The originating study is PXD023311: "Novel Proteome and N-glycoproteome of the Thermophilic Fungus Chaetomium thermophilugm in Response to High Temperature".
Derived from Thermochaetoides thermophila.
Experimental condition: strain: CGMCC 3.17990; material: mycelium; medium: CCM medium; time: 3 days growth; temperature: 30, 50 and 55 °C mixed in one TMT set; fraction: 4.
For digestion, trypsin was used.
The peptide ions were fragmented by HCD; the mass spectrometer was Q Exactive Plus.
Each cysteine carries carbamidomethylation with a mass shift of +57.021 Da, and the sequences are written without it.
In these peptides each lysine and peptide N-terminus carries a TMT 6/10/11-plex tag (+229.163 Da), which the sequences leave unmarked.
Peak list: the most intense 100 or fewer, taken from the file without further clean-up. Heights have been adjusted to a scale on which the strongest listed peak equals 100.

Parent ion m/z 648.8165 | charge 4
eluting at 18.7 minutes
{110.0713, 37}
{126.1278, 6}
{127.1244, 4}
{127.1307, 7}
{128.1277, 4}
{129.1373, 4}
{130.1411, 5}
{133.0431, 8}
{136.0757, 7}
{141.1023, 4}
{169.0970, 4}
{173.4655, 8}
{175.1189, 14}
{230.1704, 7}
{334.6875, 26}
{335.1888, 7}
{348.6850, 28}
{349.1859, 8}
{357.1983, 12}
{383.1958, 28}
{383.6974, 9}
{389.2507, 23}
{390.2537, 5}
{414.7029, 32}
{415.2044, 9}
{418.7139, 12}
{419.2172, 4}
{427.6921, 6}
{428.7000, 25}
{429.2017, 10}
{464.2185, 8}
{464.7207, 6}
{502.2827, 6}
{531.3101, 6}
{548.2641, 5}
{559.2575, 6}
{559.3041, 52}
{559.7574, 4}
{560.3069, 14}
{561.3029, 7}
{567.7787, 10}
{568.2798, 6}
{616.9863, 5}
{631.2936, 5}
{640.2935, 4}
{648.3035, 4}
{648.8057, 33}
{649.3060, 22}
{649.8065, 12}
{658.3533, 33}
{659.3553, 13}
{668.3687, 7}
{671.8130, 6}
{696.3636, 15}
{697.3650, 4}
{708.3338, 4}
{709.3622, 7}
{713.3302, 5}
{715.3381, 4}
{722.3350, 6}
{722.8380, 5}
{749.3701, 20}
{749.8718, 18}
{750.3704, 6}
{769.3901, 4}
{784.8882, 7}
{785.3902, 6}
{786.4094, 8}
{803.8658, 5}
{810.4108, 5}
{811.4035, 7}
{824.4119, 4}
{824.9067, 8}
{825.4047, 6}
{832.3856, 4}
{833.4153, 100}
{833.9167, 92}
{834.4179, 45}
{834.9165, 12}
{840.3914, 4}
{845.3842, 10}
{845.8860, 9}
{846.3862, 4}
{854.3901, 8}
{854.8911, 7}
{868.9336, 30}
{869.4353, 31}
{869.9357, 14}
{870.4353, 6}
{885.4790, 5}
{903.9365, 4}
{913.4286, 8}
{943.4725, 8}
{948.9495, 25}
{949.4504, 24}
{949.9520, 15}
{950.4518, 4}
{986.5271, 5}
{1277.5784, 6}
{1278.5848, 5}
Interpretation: unknown
Measured neutral mass: 2591.237 Da